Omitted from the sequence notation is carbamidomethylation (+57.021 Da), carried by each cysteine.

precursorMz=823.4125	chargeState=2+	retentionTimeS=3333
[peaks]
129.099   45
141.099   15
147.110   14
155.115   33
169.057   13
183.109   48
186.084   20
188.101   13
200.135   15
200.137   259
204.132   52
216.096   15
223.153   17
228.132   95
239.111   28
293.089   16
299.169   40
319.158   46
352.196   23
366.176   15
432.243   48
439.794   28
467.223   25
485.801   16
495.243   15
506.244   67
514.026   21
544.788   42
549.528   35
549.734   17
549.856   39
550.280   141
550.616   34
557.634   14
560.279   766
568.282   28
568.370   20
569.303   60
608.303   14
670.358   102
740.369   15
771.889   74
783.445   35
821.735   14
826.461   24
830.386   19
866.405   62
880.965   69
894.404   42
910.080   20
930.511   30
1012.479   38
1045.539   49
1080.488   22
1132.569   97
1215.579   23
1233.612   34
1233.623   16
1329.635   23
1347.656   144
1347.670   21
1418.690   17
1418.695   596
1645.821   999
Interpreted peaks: 204.132 -> y2 +GK, 319.158 -> y3 +D, 432.243 -> y4 +I, 569.303 -> y5 +H, 670.358 -> y6 +T, 783.445 -> y7 +I, 930.511 -> y8 +F, 1045.539 -> y9 +D, 1132.569 -> y10 +S, 1233.612 -> y11 +T, 1347.656 -> y12 +N, 1418.690 -> y13 +A, 228.132 -> b2 +NL, 299.169 -> b3 +A, 1215.579 -> y11-H2O, 608.303 -> y11-H2O++, 1329.635 -> y12-H2O, 200.137 -> a2, 1645.821 -> precursor, 352.196 -> internal ITH, 366.176 -> internal HID, 467.223 -> internal THID
What it could be: {"NLANTSDFITHIDGK": "99%"}
PTMs: none
Elemental formula: C71H112N20O25
Calculated mass: 1644.8107 Da
Error: -0.2 ppm
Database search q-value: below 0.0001
From protein: 2-oxoglutarate synthase subunit KorA (CPM_1378, A0A1N5VI61)
Organism: Cuniculiplasma divulgatum
Observed mass: 1644.810 Da
Order taken from the database: N1-L2, G14-K15

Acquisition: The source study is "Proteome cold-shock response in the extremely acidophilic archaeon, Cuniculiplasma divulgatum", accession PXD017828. The analysed material came from Cuniculiplasma divulgatum. Recorded for this sample: strain: S5 (JCM 30642T); material: cells; medium: modified DSMZ medium 88. Proteins were digested with trypsin.